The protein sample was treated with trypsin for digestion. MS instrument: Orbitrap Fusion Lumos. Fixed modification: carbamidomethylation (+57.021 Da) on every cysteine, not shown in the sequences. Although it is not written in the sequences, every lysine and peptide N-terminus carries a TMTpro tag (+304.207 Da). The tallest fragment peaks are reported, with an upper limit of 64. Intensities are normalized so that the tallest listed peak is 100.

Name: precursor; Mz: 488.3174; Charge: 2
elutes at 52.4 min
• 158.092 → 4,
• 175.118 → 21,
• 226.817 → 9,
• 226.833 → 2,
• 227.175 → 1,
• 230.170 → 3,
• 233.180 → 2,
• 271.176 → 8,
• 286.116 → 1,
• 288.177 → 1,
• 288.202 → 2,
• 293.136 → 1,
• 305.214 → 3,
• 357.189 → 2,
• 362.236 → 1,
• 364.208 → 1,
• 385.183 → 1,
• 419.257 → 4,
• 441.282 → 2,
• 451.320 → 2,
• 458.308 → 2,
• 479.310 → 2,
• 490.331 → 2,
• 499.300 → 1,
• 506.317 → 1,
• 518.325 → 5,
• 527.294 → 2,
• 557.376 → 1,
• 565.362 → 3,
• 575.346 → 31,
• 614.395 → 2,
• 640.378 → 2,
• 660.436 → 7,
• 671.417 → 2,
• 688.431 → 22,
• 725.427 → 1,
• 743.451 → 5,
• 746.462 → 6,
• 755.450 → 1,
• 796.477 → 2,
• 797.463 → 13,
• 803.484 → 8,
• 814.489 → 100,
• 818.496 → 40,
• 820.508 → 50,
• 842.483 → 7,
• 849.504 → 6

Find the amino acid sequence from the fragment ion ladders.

With a charge of 2+, the precursor at m/z 488.3174 amounts to 974.620 Da as a neutral molecule.

With water plus a proton (19.018) as the starting point, the y ladder from the C-terminus reads:
y1 175.118: +156.100 = R
y2 288.202: +113.084 = L/I
y4 458.308: +170.106 = possibly A + V, or G + L/I (order not shown)
y5 557.376: +99.068 = V
y6 614.395: +57.019 = G
Mass difference, last y ion to MH+: 361.23 = G with the terminal +304.21

The b series goes from the N-terminus, and its starting value is a proton (1.007):
b1 362.236: +361.229 = G with the terminal +304.21
b2 419.257: +57.021 = G
b3 518.325: +99.068 = V
b4 575.346: +57.021 = G
b5 688.431: +113.085 = L/I
Subtract the last b ion from the whole peptide (MH+, less water): 269.19 = possibly L/I + R (order not shown)

The match is the peptide GGVGILR. Its calculated mass is 974.620 Da. The masses do not tell L from I, so that choice is not read from the ladders.

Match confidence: confident
Fragment ions: 158.092 = y1-NH3 | 175.118 = y1 | 271.176 = y2-NH3 | 288.202 = y2 | 305.214 = tag ion | 362.236 = b1 | 419.257 = b2 | 441.282 = y4-NH3 | 458.308 = y4 | 479.310 = p-H2O++ | 490.331 = a3 | 518.325 = b3 | 557.376 = y5 | 575.346 = b4 | 614.395 = y6 | 660.436 = a5 | 688.431 = b5